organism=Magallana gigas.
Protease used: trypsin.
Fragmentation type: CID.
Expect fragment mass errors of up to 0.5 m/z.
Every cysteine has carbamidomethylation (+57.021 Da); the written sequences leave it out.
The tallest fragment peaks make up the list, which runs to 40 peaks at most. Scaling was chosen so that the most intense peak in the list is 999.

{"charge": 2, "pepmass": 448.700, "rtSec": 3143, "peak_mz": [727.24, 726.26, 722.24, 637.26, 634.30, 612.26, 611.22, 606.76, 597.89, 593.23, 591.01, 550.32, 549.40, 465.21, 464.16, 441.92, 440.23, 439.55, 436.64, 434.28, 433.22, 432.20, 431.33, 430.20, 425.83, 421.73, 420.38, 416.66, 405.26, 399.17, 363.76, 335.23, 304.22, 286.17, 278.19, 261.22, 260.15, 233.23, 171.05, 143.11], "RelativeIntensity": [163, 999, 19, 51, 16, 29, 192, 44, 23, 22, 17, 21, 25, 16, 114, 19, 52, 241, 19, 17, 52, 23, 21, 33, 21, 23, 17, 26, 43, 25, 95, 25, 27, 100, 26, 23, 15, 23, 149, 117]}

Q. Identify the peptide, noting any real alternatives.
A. GIDFCER (99%)

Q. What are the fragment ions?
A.
726.26: y5
439.55: prec-H2O++
611.22: y4
727.24: y5 iso1
171.05: b2
143.11: a2
464.16: y3
286.17: b3 or y2-H2O
363.76: y5++
433.22: b4
405.26: a4
612.26: y4 iso1
304.22: y2
722.24: b6
434.28: b4 iso1
465.21: y3 iso1

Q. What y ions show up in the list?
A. y2, y3, y4 and y5.

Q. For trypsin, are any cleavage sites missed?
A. Zero.

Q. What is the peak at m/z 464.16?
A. The peak at m/z 464.16 comes from y3, that is, the last 3 residues (CER), charge 1+.

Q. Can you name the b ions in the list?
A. b2, b4 and b6.